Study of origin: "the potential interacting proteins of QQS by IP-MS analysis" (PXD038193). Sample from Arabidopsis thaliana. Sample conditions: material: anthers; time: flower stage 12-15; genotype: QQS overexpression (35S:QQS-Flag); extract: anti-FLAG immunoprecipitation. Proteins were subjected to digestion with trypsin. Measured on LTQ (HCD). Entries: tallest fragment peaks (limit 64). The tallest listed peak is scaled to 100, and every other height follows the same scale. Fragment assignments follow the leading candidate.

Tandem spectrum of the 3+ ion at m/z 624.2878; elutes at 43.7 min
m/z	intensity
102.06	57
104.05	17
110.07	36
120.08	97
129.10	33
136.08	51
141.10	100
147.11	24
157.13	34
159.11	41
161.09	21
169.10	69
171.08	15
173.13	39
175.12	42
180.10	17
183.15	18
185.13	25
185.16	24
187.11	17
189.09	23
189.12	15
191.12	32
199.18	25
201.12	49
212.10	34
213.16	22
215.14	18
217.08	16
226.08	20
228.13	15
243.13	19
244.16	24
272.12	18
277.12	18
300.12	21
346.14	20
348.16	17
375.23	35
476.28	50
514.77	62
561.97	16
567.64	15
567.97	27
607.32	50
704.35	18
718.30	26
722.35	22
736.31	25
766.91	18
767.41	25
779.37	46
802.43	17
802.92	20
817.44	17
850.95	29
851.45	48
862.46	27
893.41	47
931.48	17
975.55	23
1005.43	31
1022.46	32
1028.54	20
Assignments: 175.12 -> y1; 375.23 -> y3; 476.28 -> y4; 607.32 -> y5; 722.35 -> y6; 779.37 -> y7; 893.41 -> y8; 1022.46 -> y9; 189.09 -> b2; 736.31 -> b7; 1005.43 -> y9-NH3; 171.08 -> b2-H2O; 300.12 -> b3-H2O; 718.30 -> b7-H2O; 161.09 -> a2; 272.12 -> int(EAA); 348.16 -> int(FEA); 102.06 -> imm E; 104.05 -> imm M; 120.08 -> imm F
Sequence: TSEFEAAIENGDMTSLR
Estimated confidence: confident
Alternative assignments: nothing close
PTMs: none; Elemental formula: C77H123N21O31S; Mass error: +0.1 ppm; Share of listed intensity explained: 36%; Bond coverage: 10 of 16; Order not shown by the fragments: T1-S2, E3-A7, S15-L16